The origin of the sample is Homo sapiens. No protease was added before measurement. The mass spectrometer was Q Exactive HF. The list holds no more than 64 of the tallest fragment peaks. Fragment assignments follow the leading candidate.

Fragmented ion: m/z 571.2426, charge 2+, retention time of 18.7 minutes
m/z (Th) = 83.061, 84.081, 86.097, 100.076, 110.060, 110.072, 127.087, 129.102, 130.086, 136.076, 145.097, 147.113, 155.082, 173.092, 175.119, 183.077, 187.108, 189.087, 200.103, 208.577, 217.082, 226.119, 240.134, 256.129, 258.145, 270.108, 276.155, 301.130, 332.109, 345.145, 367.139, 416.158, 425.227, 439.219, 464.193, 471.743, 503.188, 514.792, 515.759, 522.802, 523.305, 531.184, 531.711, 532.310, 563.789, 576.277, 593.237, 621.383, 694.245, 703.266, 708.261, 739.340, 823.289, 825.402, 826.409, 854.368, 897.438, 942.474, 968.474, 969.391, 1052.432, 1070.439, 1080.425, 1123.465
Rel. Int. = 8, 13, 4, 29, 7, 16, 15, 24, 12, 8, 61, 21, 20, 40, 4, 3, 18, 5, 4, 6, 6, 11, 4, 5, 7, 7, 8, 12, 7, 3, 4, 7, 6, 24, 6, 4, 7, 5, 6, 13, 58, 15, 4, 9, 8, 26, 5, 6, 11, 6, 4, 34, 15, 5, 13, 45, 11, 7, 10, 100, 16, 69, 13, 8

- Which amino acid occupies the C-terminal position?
  The residue is lysine (K).

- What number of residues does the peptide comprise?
  Its length is 9 residues.

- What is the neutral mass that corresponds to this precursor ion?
  (m/z − 1.00728) × 2 = 1140.471 Da.

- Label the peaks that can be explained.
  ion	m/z
y_7	969.39
y_8	1070.44
a_2	145.10
y_6	854.37
b_2	173.09
y_5	739.34
y_4	576.28
y_3	439.22
y_1-H2O	129.10
y_1	147.11
b_2-H2O	155.08
y_8-H2O	1052.43
Imm-H	110.07
int. DDYH	531.18
Imm-K-NH3	84.08
y_1-NH3	130.09
int. YH	301.13
Imm-Y	136.08
y_2	276.16
b_3-H2O	270.11
int. TDD	332.11
y_2-H2O	258.15
int. DYH	416.16
int. YHY	464.19
int. TD	217.08
b_6	703.27
int. YHYE	593.24
int. TD-CO	189.09

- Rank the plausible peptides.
  - ATDDYHYEK (prob. 0.99)

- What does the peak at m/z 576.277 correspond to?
  The m/z 576.277 peak is y_4, meaning the last 4 residues (HYEK), charge 1+.

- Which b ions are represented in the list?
  b2 and b6.

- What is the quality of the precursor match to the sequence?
  With a calculated m/z of 571.2435, the error comes to -1.5 ppm.

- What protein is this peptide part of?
  Splicing factor C9orf78 (C9orf78, Q9NZ63), residues 273 to 281.